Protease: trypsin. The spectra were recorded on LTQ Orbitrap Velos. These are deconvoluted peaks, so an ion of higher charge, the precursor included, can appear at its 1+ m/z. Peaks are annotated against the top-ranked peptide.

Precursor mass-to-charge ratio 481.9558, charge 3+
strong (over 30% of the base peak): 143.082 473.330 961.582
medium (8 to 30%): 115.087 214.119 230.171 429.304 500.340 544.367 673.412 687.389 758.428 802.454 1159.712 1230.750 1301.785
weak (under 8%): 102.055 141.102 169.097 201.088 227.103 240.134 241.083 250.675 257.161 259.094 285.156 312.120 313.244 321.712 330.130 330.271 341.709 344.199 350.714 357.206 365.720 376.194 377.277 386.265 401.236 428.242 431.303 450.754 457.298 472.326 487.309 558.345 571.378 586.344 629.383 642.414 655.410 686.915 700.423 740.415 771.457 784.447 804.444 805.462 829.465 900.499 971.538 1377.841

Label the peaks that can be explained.
473.330 y2, 544.367 y3, 673.412 y4, 802.454 y5, 1159.712 y6, 1230.750 y7, 1301.785 y8, 686.915 y9²⁺, 143.082 b2, 214.119 b3, 285.156 b4, 642.414 b5, 321.712 b5²⁺, 771.457 b6, 900.499 b7, 450.754 b7²⁺, 971.538 b8, 784.447 y5-H2O, 115.087 a2, 257.161 a4, 141.102 internal-AP-CO, 169.097 internal-AP, 201.088 internal-EA, 241.083 internal-EE-H2O, 259.094 internal-EE, 312.120 internal-EEA-H2O, 330.130 internal-EEA, 429.304 internal-AK[TMT6plex], 487.309 internal-K[TMT6plex]E, 500.340 internal-AAK[TMT6plex], 558.345 internal-AK[TMT6plex]E, 571.378 internal-AAAK[TMT6plex], 629.383 internal-AAK[TMT6plex]E, 687.389 internal-AK[TMT6plex]EE, 102.055 immonium E, 230.171 intact tag

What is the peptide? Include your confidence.
AAAAK[TMT6plex]EEAPK[TMT6plex]
Assignment confidence: 0.99

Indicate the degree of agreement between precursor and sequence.
The calculated m/z equals 481.9572; accordingly, the error equals -3.0 ppm.

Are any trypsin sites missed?
1, located after K5.

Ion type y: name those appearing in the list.
y2, y3, y4, y5, y6, y7, y8 and y9.